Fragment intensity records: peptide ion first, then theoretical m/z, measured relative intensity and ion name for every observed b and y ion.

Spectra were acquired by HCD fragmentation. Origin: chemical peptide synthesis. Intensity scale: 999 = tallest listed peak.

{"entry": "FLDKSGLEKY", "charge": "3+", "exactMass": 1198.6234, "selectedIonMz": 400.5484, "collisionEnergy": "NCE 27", "peak_list": [[182.081, 295, "y1"], [261.160, 87, "b2"], [276.655, 8, "y4++"], [310.176, 231, "y2"], [324.671, 4, "b6++"], [348.682, 6, "y6++"], [376.187, 16, "b3"], [412.729, 288, "y7++"], [439.219, 103, "y3"], [470.243, 953, "y8++"], [504.282, 17, "b4"], [509.782, 11, "b9++"], [526.785, 999, "y9++"], [552.303, 35, "y4"], [591.314, 8, "b5"], [609.324, 130, "y5"], [648.335, 25, "b6"], [696.356, 376, "y6"], [761.419, 9, "b7"], [824.451, 78, "y7"], [939.478, 76, "y8"]]}

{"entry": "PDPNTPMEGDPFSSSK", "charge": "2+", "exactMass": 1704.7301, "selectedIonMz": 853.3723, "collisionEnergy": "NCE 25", "peak_list": [[147.113, 6, "y1"], [213.087, 39, "b2"], [234.145, 9, "y2"], [321.177, 10, "y3"], [408.209, 20, "y4"], [424.183, 39, "b4"], [525.230, 155, "b5"], [591.261, 8, "y11++"], [641.785, 22, "y12++"], [652.330, 216, "y6"], [747.332, 999, "y14++"], [753.324, 7, "b7"], [767.357, 7, "y7"], [804.846, 73, "y15++"], [824.378, 66, "y8"], [882.366, 23, "b8"], [953.421, 28, "y9"], [1054.415, 120, "b10"], [1084.462, 8, "y10"], [1181.514, 409, "y11"], [1282.562, 48, "y12"], [1396.605, 7, "y13"], [1493.658, 24, "y14"]]}

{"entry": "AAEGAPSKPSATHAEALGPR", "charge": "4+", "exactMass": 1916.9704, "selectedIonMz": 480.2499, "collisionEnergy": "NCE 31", "peak_list": [[143.081, 498, "b2"], [175.119, 125, "y1"], [272.172, 56, "y2"], [329.146, 80, "b4"], [329.193, 215, "y3"], [402.879, 45, "y12+++"], [425.730, 254, "y8++"], [442.277, 132, "y4"], [474.588, 138, "y14+++"], [476.254, 103, "y9++"], [506.939, 938, "y15+++"], [513.314, 182, "y5"], [530.618, 77, "y16+++"], [549.625, 301, "y17+++"], [555.289, 122, "y11++"], [592.639, 751, "y18+++"], [603.815, 999, "y12++"], [616.318, 310, "y19+++"], [642.357, 300, "y6"], [667.862, 130, "y13++"], [703.339, 57, "b15++"], [711.378, 175, "y14++"], [713.394, 421, "y7"], [759.905, 414, "y15++"], [850.453, 90, "y8"], [1206.623, 98, "y12"]]}